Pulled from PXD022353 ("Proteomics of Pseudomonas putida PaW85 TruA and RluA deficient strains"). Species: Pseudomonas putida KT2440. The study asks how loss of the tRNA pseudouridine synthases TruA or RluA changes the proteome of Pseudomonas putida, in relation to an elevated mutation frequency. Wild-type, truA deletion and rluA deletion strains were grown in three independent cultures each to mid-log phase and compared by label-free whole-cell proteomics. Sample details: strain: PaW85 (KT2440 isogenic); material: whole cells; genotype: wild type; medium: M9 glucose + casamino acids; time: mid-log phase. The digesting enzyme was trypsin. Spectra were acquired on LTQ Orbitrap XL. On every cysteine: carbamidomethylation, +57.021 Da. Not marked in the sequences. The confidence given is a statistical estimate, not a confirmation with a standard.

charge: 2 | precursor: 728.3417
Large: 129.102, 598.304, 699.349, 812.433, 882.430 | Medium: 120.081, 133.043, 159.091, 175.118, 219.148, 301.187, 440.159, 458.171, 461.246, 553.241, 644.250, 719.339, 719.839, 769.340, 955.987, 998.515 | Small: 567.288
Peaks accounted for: 175.118: y1 +R, 461.246: y4 +TNA, 598.304: y5 +H, 699.349: y6 +T, 812.433: y7 +I, 998.515: y8 +W, 458.171: b4, 644.250: b5 +W, 440.159: b4-H2O, 719.339: precursor-H2O++, 719.839: precursor-NH3++, 133.043: immonium C(cam), 159.091: immonium W
Leading candidate: (pyro)-QVSCWITHTNAR
P(correct): 0.99
Modifications: cyclisation to pyroglutamate on the N-terminus | Elemental formula: C62H94N20O19S | Share of listed intensity explained: 64% | Backbone bonds with an ion: 6 of 11 | Measured neutral mass: 1454.669 Da | Order not shown by the fragments: Q1-C4, T9-A11